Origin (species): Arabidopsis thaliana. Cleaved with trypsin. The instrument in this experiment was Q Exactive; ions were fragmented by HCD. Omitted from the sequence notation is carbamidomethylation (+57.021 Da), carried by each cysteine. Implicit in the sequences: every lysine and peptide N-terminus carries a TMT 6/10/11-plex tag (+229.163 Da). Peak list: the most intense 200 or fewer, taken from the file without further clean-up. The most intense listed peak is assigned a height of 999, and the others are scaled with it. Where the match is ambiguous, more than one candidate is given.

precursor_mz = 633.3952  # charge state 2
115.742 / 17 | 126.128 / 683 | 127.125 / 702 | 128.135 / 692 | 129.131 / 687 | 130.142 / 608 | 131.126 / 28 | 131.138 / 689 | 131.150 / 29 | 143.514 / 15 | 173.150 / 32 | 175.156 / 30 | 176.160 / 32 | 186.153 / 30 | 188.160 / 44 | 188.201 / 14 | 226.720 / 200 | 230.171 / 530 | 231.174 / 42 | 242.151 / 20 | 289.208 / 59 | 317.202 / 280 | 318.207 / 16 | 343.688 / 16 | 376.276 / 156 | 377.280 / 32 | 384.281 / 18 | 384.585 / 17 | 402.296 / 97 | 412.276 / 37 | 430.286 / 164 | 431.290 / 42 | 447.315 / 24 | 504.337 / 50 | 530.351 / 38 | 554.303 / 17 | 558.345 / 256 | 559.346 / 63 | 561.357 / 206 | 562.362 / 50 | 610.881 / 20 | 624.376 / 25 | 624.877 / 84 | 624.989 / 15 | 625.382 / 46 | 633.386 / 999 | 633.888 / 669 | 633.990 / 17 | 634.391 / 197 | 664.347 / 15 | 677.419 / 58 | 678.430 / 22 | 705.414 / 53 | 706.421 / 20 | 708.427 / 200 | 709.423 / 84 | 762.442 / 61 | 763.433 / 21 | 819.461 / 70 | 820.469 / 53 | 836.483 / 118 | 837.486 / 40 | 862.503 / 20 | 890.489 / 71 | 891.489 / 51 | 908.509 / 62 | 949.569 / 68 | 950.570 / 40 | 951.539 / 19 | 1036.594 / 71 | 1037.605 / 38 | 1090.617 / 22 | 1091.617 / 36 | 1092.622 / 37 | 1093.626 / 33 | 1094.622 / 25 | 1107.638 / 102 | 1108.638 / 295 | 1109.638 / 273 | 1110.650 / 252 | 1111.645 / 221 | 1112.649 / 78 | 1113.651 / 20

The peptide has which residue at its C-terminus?
K, that is, lysine.

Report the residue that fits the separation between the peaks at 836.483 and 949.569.
Gap of 113.086 observed, consistent with residue mass 113.084 for leucine or isoleucine (L/I).

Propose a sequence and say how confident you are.
SIQFGQK (confident, 99%)

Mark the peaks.
* 633.386 = precursor^2+
* 127.125 = reporter ion
* 128.135 = reporter ion
* 131.138 = reporter ion
* 129.131 = reporter ion
* 126.128 = reporter ion
* 633.888 = precursor^2+ M+1
* 130.142 = reporter ion
* 230.171 = tag ion
* 317.202 = b(1)
* 558.345 = b(3)
* 561.357 = y(3)
* 708.427 = y(4)
* 634.391 = precursor^2+ M+2
* 430.286 = b(2)
* 376.276 = y(1)
* 836.483 = y(5)
* 402.296 = a(2)
* 624.877 = precursor-NH3^2+
* 709.423 = y(4) M+1
* 890.489 = b(6)
* 819.461 = y(5)-NH3
* 949.569 = y(6)
* 559.346 = b(3) M+1
* 762.442 = b(5)
* 289.208 = a(1)
* 677.419 = a(4)
* 705.414 = b(4)
* 820.469 = y(5)-NH3 M+1
* 891.489 = b(6) M+1
* 562.362 = y(3) M+1
* 504.337 = y(2)
* 625.382 = precursor-NH3^2+ M+1
* 431.290 = b(2) M+1
* 231.174 = tag ion M+1
* 837.486 = y(5) M+1
* 950.570 = y(6) M+1
* 530.351 = a(3)
* 412.276 = b(2)-H2O
* 377.280 = y(1) M+1
* 131.150 = reporter ion
* 624.376 = precursor-H2O^2+
* 678.430 = a(4) M+1
* 763.433 = b(5) M+1
* 862.503 = a(6)
* 242.151 = internal IQ
* 706.421 = b(4) M+1
* 318.207 = b(1) M+1

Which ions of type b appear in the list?
b1, b2, b3, b4, b5 and b6.

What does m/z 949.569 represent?
The peak at m/z 949.569 comes from y(6), that is, the last 6 residues (IQFGQK), charge 1+.

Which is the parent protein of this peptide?
Small ribosomal subunit protein eS4z (RPS4A, Q93VH9), residues 128 to 134 (other genes whose proteins hold it: 9).